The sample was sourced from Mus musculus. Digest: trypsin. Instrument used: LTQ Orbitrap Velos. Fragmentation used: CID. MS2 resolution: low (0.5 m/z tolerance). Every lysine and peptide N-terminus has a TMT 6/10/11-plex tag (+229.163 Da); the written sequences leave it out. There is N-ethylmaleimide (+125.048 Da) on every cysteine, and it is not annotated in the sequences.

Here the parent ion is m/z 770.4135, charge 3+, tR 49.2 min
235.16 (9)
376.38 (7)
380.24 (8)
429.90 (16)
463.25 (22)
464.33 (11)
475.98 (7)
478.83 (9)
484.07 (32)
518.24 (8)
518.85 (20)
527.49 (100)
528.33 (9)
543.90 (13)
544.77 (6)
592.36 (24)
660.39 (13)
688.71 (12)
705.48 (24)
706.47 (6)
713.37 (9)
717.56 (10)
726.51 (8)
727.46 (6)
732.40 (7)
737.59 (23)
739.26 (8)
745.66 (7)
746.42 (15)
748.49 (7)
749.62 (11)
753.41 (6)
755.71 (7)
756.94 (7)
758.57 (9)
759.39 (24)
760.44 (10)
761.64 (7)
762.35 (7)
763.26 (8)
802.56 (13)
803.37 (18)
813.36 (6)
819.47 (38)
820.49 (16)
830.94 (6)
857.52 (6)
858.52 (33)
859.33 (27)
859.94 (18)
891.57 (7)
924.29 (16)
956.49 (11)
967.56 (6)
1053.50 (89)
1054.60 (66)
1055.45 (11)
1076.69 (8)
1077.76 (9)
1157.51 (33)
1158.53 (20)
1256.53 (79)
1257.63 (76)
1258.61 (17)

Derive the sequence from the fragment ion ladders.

At charge 3+, a precursor m/z of 770.4135 gives a neutral mass of 2308.219 Da.

The y series goes from the C-terminus, and its starting value is water plus a proton (19.018):
y1 376.38: +357.36 = K(+229.16)
y2 463.25: +86.87 = S
y3 592.36: +129.11 = E
y4 705.48: +113.12 = L/I
y5 819.47: +113.99 = N
y6 956.49: +137.02 = H
y7 1053.50: +97.01 = P
End of the y ladder to MH+: 1255.73 = a stretch of undetermined residues

b ladder (N-terminus first), start = proton (1.007):
b? 660.39: +659.38 = a stretch of undetermined residues
b? 759.39: +99.00 = V
b? 858.52: +99.13 = V
b? 1157.51: +298.99 = a mass that would fit A + C(+125.05), or L/I + W
b? 1256.53: +99.02 = V

Sequence with mass gaps: [gap 659.38]VV[gap 298.99]VPHNLESK. I and L are not distinguished.

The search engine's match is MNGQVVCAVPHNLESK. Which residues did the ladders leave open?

The gap of 659.38 is (+229.16)-MNGQ, calculated 659.326.
The gap of 298.99 is C(+125.05)A, calculated 299.094.
Whole peptide: calculated 2308.207 Da, measured 2308.219.

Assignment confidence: confident, 99%
Ions assigned:
527.49	y7(2+)
1053.50	y7
1256.53	b9
1257.63	b9 M+1
1054.60	y7 M+1
819.47	y5
858.52	b6
1157.51	b8
705.48	y4
592.36	y3
759.39	b5
463.25	y2
1158.53	b8 M+1
803.37	b12(2+)
859.94	b13(2+)
820.49	y5 M+1
924.29	b14(2+)
429.90	b6(2+)
660.39	b4
543.90	b7(2+)
956.49	y6
717.56	y10-H2O(2+)
760.44	b5 M+1
478.83	y6(2+) or y10-H2O(3+)
380.24	b5(2+)
726.51	y10(2+)
376.38	y1
967.56	b15(2+)
706.47	y4 M+1